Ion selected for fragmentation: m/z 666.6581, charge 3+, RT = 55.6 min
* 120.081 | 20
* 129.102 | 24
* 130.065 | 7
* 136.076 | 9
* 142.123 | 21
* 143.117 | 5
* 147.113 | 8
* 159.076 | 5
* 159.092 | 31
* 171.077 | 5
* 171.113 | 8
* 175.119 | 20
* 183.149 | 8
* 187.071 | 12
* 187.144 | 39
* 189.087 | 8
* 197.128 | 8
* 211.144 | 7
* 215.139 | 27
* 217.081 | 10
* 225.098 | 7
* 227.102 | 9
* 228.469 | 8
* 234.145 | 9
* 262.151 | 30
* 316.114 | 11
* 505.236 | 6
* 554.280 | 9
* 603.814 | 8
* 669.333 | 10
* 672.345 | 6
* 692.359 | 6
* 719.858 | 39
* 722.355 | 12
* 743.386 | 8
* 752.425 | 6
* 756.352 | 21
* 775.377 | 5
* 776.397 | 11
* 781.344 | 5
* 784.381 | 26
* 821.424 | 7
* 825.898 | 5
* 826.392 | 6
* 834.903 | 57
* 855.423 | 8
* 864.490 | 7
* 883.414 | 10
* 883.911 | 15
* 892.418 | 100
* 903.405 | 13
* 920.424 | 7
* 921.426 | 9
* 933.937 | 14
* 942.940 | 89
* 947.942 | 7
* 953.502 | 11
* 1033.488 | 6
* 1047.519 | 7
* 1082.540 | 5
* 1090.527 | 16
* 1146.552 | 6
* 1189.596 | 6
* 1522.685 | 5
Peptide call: ITDTETMVGIRFENESR, very high
Mods: none
Elemental formula: C83H136N24O31S
Share of listed intensity explained: 64%
Backbone bonds with an ion: 12 of 16
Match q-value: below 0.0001
Taxon: Homo sapiens
Order not fixed by the main ion series: G9-R11, F12-E13, N14-E15
Peak identities:
120.081,Imm-F
143.117,GI-28 internal
171.113,GI internal
175.119,y1
187.144,a2
189.087,TD-28 internal
197.128,b2-18
215.139,b2
217.081,TD internal
262.151,y2
505.236,y4
554.280,y9^2
603.814,y10^2
669.333,y11^2
719.858,y12^2
775.377,y13-18^2
781.344,y6
784.381,y13^2
825.898,y14-18^2
826.392,y14-17^2
834.903,y14^2
883.414,y15-18^2
883.911,y15-17^2
892.418,y15^2
920.424,y7-17
933.937,y16-18^2
942.940,y16^2
1090.527,y9-17
1189.596,y10-17

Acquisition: The sample is from Homo sapiens. Conditions of this sample: strain: HEK-293T; material: nuclear extract; extract: mNeonGreen-Trap immunoprecipitation. Enzyme: trypsin. Spectra were recorded on Orbitrap Exploris 480 using HCD fragmentation.